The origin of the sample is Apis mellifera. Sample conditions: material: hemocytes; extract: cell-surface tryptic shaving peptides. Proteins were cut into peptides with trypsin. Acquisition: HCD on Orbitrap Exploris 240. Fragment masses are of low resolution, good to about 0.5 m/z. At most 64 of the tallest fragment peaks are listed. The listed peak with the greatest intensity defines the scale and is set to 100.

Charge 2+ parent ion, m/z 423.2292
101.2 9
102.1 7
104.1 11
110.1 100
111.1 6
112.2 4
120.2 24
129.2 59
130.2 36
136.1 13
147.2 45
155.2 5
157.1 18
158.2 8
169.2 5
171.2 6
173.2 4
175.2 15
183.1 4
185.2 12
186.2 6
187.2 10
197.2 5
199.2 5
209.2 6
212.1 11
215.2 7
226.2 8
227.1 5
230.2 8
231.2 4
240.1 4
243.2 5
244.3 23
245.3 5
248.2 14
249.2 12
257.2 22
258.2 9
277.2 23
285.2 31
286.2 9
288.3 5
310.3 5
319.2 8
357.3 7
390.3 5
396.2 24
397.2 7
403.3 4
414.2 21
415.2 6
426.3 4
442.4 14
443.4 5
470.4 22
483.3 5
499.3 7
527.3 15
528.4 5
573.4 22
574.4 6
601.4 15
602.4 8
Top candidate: HFEIATK
Estimated probability: 99%
Precursor mass error: -0.5 ppm | Cleavages seen: 5 of 6 | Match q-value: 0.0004 | Organism: Apis mellifera | Measured neutral mass: 844.444 Da | Order taken from the database: H1-F2
Labelled peaks:
101.2 9 n/a
102.1 7 n/a
104.1 11 n/a
110.1 100 n/a
111.1 6 n/a
112.2 4 n/a
120.2 24 imm F
129.2 59 y1-H2O
130.2 36 n/a
136.1 13 n/a
147.2 45 y1
155.2 5 n/a
157.1 18 n/a
158.2 8 n/a
169.2 5 n/a
171.2 6 n/a
173.2 4 n/a
175.2 15 n/a
183.1 4 n/a
185.2 12 n/a
186.2 6 n/a
187.2 10 n/a
197.2 5 n/a
199.2 5 n/a
209.2 6 n/a
212.1 11 n/a
215.2 7 n/a
226.2 8 n/a
227.1 5 n/a
230.2 8 y2-H2O
231.2 4 n/a
240.1 4 n/a
243.2 5 n/a
244.3 23 n/a
245.3 5 n/a
248.2 14 y2
249.2 12 n/a
257.2 22 a2
258.2 9 n/a
277.2 23 n/a
285.2 31 b2
286.2 9 n/a
288.3 5 n/a
310.3 5 n/a
319.2 8 y3
357.3 7 n/a
390.3 5 n/a
396.2 24 b3-H2O
397.2 7 n/a
403.3 4 n/a
414.2 21 b3
415.2 6 b3 M+1
426.3 4 n/a
442.4 14 n/a
443.4 5 n/a
470.4 22 n/a
483.3 5 n/a
499.3 7 a4
527.3 15 b4
528.4 5 b4 M+1
573.4 22 n/a
574.4 6 n/a
601.4 15 n/a
602.4 8 n/a